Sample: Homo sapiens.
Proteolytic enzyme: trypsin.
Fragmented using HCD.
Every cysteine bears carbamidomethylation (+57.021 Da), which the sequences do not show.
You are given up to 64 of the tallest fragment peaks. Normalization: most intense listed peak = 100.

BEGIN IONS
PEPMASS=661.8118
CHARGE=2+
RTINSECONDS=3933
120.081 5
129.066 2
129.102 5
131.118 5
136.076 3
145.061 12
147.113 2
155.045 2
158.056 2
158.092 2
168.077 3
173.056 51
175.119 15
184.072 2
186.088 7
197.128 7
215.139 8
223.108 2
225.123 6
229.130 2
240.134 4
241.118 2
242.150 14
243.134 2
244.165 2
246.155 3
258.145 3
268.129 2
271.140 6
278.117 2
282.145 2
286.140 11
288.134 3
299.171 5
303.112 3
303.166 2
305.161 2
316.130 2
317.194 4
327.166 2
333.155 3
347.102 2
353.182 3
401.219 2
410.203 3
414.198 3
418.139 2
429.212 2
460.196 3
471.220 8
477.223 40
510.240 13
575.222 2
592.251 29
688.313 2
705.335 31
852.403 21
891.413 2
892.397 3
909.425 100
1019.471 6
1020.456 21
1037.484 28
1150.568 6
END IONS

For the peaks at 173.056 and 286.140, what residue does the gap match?
Observed difference: 113.084. Matching residue: leucine or isoleucine (L/I). Residue mass: 113.084.

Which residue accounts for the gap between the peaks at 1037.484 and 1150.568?
Subtraction gives 113.084, which matches the residue mass of leucine or isoleucine (L/I) (113.084).

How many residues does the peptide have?
Residues: 11.

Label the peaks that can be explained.
y1 +R at 175.119, y2 +A at 246.155, y3 +A at 317.194, y4 +C at 477.223, y5 +D at 592.251, y6 +L at 705.335, y7 +F at 852.403, y8 +G at 909.425, y9 +Q at 1037.484, y10 +I at 1150.568, b1 +[Carbamyl]-E at 173.056, b2 +I at 286.140, b3 +Q at 414.198, b4 +G at 471.220, y1-17 at 158.092, y2-17 at 229.130, y4-17 at 460.196, y5-17 at 575.222, y6-17 at 688.313, y8-18 at 891.413, y8-17 at 892.397, y9-18 at 1019.471, y9-17 at 1020.456, y9-18^2 at 510.240, b2-18 at 268.129, a1 at 145.061, a2 at 258.145, internal QG at 186.088, internal IQ at 242.150, internal IQG at 299.171, internal CAA at 303.112, internal QGF at 333.155, internal DCA at 347.102, internal DCAA at 418.139, immonium F at 120.081

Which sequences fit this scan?
[Carbamyl]-EIQGFLDCAAR - 99%

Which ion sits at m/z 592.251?
m/z 592.251 represents y5, namely the last 5 residues (DCAAR), charge 1+.